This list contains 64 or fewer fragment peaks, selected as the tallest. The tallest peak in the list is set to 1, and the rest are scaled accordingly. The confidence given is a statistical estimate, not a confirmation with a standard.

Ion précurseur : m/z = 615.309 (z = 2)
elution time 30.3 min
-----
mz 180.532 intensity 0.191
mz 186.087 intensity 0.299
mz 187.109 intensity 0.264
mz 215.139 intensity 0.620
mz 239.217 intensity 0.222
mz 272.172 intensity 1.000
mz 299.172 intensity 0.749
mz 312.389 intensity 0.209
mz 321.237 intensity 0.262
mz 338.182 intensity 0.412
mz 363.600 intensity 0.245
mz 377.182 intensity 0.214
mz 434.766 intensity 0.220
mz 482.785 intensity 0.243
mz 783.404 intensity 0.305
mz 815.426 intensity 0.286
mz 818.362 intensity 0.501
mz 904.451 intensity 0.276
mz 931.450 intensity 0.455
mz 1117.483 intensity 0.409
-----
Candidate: NALLSSEQDPR
Match confidence: 90%
Alternative assignments: -
Molecular formula: C50H84N16O20 | Calculated monoisotopic mass: 1228.6048 Da | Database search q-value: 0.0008 | Precursor neutral mass: 1228.603 Da
Fragment assignments: 186.087 -> b2 | 272.172 -> y2 | 299.172 -> b3 | 818.362 -> y7 | 931.450 -> y8

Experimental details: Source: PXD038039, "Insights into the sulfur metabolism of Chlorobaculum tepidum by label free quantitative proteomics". The analysed material came from Chlorobaculum tepidum TLS. Recorded for this sample: material: extracellular sulfur globules; time: 20 hours post incubation. Protein digestion was performed with trypsin. How were the ions fragmented? By HCD.